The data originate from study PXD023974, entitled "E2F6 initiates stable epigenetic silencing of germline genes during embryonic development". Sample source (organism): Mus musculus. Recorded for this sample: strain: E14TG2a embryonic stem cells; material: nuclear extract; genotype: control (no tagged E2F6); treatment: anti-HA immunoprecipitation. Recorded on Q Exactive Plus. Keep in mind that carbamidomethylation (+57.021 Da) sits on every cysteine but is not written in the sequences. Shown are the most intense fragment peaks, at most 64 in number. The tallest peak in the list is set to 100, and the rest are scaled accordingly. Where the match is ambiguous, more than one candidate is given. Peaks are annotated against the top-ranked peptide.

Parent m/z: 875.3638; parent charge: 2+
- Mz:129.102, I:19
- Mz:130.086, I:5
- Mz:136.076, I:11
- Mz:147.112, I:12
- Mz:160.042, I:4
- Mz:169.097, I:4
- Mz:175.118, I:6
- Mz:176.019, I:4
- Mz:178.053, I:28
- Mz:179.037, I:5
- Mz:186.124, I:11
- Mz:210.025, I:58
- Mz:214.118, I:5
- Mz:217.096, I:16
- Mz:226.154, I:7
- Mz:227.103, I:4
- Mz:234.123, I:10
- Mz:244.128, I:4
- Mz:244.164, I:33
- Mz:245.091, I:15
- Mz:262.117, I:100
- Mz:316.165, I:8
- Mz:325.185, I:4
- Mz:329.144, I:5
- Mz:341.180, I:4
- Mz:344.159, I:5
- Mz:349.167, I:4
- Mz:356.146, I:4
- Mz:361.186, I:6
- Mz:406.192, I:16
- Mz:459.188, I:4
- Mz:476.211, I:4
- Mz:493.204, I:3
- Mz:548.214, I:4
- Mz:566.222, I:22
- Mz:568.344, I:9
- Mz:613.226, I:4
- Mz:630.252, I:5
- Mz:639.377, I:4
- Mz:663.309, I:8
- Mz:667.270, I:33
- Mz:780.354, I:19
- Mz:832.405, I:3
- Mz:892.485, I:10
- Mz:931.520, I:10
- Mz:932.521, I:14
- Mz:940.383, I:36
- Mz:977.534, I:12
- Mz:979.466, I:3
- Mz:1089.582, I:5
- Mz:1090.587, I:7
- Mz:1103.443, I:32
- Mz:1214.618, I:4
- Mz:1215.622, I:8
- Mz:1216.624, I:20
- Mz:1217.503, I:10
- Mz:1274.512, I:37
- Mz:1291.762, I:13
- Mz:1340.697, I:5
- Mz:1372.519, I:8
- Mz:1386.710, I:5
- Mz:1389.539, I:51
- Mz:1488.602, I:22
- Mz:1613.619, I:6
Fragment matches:
147.11  y1 +K
349.17  y3 +SD
406.19  y4 +G
566.22  y5 +C
667.27  y6 +T
780.35  y7 +L
940.38  y8 +C
1103.44  y9 +Y
1274.51  y11 +GN
1389.54  y12 +D
262.12  b2 +FN
361.19  b3 +V
476.21  b4 +D
129.10  y1-H2O
130.09  y1-NH3
244.13  y2-H2O
548.21  y5-H2O
1372.52  y12-NH3
245.09  b2-NH3
344.16  b3-NH3
459.19  b4-NH3
630.25  b6-NH3
234.12  a2
186.12  int NV-CO
214.12  int NV
329.14  int NVD
136.08  imm. Y
Ranked matches:
1. FNVDGNYCLTCGSDK, probability 99%
Modifications: only the fixed ones
Chemical formula: C72H108N20O27S2
Precursor error: -0.2 ppm
Cleavages seen: 11 of 14
Source protein: WD repeat domain-containing protein 83 (Wdr83, Q9DAJ4)
Location: 33-47
Taxon: Mus musculus
Neutral mass: 1748.713 Da